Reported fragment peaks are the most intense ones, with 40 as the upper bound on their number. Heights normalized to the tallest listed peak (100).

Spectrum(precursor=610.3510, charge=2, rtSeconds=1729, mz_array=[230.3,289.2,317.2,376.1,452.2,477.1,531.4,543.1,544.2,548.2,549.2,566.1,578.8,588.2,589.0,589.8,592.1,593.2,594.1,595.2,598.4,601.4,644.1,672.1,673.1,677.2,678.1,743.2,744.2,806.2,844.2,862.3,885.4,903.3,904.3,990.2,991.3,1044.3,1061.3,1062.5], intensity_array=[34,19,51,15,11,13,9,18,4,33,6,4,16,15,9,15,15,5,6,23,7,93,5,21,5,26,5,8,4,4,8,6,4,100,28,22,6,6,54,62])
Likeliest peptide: [+229.1629]-SPEEATK[+229.1629]
How sure: confident
Formula: C47[13C]8H92N10[15N]2O18; Calculated mass: 1218.6862 Da; Precursor mass error: +1.1 ppm; Explained intensity: 61%; Bond coverage: 6 of 6; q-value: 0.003; Termini: one end was not made by the enzyme; Residues the ladder does not order: none
Fragment annotation: 289.2 [a1]; 317.2 [b1]; 376.1 [y1]; 452.2 [y6++]; 477.1 [y2]; 543.1 [b3]; 544.2 [b3 isotope]; 548.2 [y3]; 549.2 [y3 isotope]; 601.4 [precursor-H2O++]; 644.1 [a4]; 672.1 [b4]; 673.1 [b4 isotope]; 677.2 [y4]; 678.1 [y4 isotope]; 743.2 [b5]; 744.2 [b5 isotope]; 806.2 [y5]; 844.2 [b6]; 885.4 [y6-H2O]; 903.3 [y6]; 904.3 [y6 isotope]

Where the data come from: The material is from Homo sapiens. Cell lysis, anti-V5 immunoprecipitation on Protein G beads, on-bead trypsin/LysC digestion, TMT11-plex labelling, high-pH reversed-phase fractionation into 4 fractions; EASY-nLC 1200 with Orbitrap Fusion Lumos, MS3 SPS. Sample conditions: strain: WM3918; material: melanoma cells; genotype: CRKL overexpression; extract: anti-V5 immunoprecipitation; multiplexed groups: V5-tagged CRKL bait (6 replicates) and untagged CRKL control (5 replicates). Digestion enzyme: trypsin. Instrument = Orbitrap Fusion Lumos; fragmentation = CID. MS2 resolution: low (0.5 m/z tolerance).